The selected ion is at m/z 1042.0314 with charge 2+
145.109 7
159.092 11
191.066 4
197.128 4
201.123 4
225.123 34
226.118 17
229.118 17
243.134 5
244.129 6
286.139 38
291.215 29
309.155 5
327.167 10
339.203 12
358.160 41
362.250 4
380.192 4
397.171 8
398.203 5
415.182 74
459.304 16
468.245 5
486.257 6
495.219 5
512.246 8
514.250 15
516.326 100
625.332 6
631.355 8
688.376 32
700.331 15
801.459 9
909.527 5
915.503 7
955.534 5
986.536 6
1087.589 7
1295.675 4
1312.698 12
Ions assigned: y1 291.215, y2 362.250, y3 459.304, y4 516.326, y5 631.355, y6 688.376, y7 801.459, y8 915.503, y9 986.536, y10 1087.589, y12 1312.698, b2 243.134, b3 358.160, b4 415.182, b5 514.250, b6 700.331, y12-NH3 1295.675, b2-H2O 225.123, b4-H2O 397.171, a5 486.257, internal-LD-CO 201.123, internal-PQ 226.118, internal-LD 229.118, internal-LDG 286.139, internal-PQT-H2O 309.155, internal-PQT 327.167, internal-APQT 398.203, internal-PQTAN 512.246, internal-PQTANI 625.332, Imm-W 159.092, tag ion 145.109
Peptide call: [Acetyl]-SLDGVWAPQTANIGDGPAK[iTRAQ4plex] (near certain)
Modifications: acetylation on the N-terminus and an iTRAQ 4-plex tag on K19
Elemental formula: C89[13C]3H143N24[15N]O30
Precursor error: -1.0 ppm
Intensity explained: 92%
Taxon: Mus musculus
Precursor neutral mass: 2082.048 Da

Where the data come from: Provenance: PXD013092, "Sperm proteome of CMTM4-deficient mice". organism=Mus musculus. Sample conditions: material: sperm; itraq mix: Cmtm4 knockout and wild type. Digestion was done with trypsin. The instrument was Q Exactive.